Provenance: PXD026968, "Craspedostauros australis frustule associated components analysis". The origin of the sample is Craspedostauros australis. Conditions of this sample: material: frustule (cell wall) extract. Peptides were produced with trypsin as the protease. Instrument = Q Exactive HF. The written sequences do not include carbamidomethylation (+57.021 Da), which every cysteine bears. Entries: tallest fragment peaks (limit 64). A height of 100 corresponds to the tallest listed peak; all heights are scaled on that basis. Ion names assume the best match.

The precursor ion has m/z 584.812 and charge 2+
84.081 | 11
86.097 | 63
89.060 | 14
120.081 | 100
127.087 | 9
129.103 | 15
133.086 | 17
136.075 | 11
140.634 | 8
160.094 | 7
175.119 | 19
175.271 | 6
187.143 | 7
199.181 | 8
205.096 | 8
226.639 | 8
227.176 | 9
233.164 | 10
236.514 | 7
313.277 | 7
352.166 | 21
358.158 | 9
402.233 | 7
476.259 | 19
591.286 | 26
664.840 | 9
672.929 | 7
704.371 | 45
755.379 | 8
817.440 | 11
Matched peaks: y(1) +R at 175.119 | y(4) +GFP at 476.259 | y(5) +D at 591.286 | y(6) +L at 704.371 | b(2) +FG at 205.096 | b(3) +F at 352.166 | internal IL-CO at 199.181 | internal IL at 227.176 | Imm-L/I at 86.097 | Imm-F at 120.081
ID: FGFILDGFPR
Confidence: high, 99%
Mods: none
Chemical formula: C58H81N13O13
Calculated mass: 1167.6077 Da
Intensity explained: 63%
Protein's organism: Craspedostauros australis